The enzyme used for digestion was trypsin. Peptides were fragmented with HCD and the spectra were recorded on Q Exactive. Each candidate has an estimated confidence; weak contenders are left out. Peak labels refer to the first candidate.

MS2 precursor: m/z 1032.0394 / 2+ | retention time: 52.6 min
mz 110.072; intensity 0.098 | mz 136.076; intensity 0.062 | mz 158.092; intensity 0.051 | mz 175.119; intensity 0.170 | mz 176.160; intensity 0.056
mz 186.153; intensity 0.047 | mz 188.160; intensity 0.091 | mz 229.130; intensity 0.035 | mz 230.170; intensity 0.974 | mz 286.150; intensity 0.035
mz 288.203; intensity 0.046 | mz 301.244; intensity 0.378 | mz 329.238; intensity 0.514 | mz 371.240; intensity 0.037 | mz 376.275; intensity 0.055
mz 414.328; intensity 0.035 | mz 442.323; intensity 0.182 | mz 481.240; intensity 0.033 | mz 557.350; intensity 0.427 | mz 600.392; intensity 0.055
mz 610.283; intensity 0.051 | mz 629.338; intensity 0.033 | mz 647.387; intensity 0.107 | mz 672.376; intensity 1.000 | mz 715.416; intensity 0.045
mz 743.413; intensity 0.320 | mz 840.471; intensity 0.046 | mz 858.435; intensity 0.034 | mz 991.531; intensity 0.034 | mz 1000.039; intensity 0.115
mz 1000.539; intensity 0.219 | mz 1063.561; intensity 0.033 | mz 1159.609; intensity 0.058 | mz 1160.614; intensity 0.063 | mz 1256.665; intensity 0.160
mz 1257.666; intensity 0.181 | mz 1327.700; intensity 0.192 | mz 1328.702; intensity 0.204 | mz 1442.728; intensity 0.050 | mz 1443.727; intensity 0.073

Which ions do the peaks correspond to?
- y1 +R, 175.119
- y2 +L, 288.203
- b1 +[TMT6plex]-V, 329.238
- b2 +L, 442.323
- b3 +D, 557.350
- b4 +D, 672.376
- b5 +A, 743.413
- b6 +P, 840.471
- y1-NH3, 158.092
- y3-CH4SO, 371.240
- y5-CH4SO, 647.387
- y10-CH4SO, 1159.609
- y11-CH4SO, 1256.665
- y12-CH4SO, 1327.700
- y13-CH4SO, 1442.728
- a1, 301.244
- a2, 414.328
- a5, 715.416
- precursor-CH4SO 2+, 1000.039
- PPGTQ internal, 481.240
- PPGTQE internal, 610.283
- imm Y, 136.076
- tag ion, 230.170
- precursor-CH4SO 2+ M+1, 1000.539
- y10-CH4SO M+1, 1160.614
- y11-CH4SO M+1, 1257.666
- y12-CH4SO M+1, 1328.702
- y13-CH4SO M+1, 1443.727

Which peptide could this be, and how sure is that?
{"[TMT6plex]-VLDDAPPGTQEYIM[Oxidation]LR": 0.98}

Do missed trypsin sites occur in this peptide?
None.

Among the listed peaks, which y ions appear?
y1 and y2.

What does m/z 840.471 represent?
The peak at m/z 840.471 is b6: the first 6 residues (VLDDAP), charge 1+.

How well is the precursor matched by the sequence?
Since the calculated m/z is 1032.0377, the error works out to +1.7 ppm.